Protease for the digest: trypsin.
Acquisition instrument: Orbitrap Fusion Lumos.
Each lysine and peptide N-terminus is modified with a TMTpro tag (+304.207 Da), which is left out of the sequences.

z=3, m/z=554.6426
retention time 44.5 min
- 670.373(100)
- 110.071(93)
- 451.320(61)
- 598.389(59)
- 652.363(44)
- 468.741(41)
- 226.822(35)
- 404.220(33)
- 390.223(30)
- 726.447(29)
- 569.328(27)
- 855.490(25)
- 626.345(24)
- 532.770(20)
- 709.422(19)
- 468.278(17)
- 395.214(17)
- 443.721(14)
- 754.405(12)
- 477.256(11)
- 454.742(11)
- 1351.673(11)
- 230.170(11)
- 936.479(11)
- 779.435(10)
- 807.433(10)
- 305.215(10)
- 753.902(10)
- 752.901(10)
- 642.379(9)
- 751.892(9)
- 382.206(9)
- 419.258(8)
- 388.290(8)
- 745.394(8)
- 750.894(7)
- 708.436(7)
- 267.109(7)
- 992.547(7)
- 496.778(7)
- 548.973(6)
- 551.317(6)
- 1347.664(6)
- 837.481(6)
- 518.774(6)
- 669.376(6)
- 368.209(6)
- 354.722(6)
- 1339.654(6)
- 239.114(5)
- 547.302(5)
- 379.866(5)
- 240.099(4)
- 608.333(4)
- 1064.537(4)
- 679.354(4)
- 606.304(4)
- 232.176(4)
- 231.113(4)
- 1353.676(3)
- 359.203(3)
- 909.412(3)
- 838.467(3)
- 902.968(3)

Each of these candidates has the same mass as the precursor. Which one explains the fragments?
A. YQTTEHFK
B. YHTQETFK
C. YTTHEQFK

C, that is, YTTHEQFK. Matches (b and y ions) = 6 for A, 6 for B and 17 for C.

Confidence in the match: very high
Matched peaks:
H immonium 110.071
int(TH) 239.114
int(HE) 267.109
whole tag 305.215
b4-H2O++ 395.214
b4++ 404.220
y1 451.320
b1 468.278
b5++ 468.741
y5++ 496.778
b6++ 532.770
y6++ 547.302
parent-NH3+++ 548.973
b2-H2O 551.317
b2 569.328
y2 598.389
b7++ 606.304
a3 642.379
b3-H2O 652.363
b3 670.373
y3-H2O 708.436
y3-NH3 709.422
y3 726.447
a4 779.435
b4 807.433
y4-H2O 837.481
y4-NH3 838.467
y4 855.490
b5 936.479
y5 992.547
b6 1064.537